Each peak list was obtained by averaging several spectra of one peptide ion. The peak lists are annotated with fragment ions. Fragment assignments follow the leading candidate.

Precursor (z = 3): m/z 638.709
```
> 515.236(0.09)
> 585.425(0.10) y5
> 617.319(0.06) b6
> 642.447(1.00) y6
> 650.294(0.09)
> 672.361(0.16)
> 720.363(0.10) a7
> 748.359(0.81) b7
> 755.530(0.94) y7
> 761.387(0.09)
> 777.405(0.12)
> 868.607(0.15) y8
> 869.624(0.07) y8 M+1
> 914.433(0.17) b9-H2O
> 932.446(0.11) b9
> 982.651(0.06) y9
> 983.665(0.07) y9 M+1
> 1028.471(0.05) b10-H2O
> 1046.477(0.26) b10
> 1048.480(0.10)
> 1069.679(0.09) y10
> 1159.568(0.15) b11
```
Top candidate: VPIYSGMPSNIIGLILVK
Match confidence: probable
PTMs: none; Cleavages seen: 8 of 17; Order taken from the database: V1-G6, L14-K18

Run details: Derived from Zea mays. Fragmented using CID.